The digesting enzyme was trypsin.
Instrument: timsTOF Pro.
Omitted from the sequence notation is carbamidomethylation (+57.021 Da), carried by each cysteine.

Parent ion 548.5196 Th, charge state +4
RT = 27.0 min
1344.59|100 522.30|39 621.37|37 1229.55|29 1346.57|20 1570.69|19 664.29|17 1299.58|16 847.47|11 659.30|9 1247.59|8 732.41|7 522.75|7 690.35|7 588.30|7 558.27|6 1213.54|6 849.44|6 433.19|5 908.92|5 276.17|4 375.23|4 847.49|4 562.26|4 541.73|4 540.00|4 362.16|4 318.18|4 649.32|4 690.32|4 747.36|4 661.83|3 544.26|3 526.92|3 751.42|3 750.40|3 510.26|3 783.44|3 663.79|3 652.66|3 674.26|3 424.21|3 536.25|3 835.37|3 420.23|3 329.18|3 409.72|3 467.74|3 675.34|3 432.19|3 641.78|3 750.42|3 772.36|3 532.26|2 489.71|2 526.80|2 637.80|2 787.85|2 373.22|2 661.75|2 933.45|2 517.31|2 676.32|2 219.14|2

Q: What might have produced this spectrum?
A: RFEEQGRPDDNPEVFVTR
Estimated probability: 0.99

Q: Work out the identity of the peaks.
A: 276.17 y2; 375.23 y3; 522.30 y4; 544.26 precursor-NH3⁴⁺; 558.27 b9²⁺; 562.26 b4; 621.37 y5; 663.79 b11-H2O²⁺; 664.29 b11-NH3²⁺; 690.32 b5; 732.41 y6-H2O; 750.42 y6; 847.47 y7; 908.92 b15²⁺; 1344.59 b11; 1570.69 b13

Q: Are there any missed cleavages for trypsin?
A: Yes; the enzyme missed 1, after R1.

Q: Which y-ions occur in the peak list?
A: y2, y3, y4, y5, y6 and y7.

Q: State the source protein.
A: Adenylate kinase (adk, B8H4F5), residues 127 to 144.